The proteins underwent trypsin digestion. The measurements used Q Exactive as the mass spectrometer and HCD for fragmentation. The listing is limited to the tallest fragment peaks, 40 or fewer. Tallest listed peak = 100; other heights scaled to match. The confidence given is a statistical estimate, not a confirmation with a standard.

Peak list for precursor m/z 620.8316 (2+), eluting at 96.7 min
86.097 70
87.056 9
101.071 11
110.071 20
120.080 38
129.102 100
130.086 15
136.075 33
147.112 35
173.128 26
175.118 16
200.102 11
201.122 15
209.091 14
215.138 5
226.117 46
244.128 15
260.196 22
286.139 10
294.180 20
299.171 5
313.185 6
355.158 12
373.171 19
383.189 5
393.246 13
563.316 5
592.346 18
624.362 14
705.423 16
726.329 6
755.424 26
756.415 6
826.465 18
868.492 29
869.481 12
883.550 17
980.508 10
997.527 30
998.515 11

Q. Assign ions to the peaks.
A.
147.112: y1 +K
294.180: y2 +F
393.246: y3 +V
592.346: y5 +AQ
705.423: y6 +L
868.492: y7 +Y
997.527: y8 +E
563.316: y9^2 +K
244.128: b2 +DK
373.171: b3 +E
129.102: y1-18
130.086: y1-17
980.508: y8-17
226.117: b2-18
355.158: b3-18
200.102: internal-AQ
299.171: internal-AQV
313.185: internal-LAQ
86.097: L/I immonium
101.071: Q immonium
120.080: F immonium
136.075: Y immonium

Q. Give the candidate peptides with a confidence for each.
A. DKEYLAQVFK
Confidence: 99%
Other contenders: -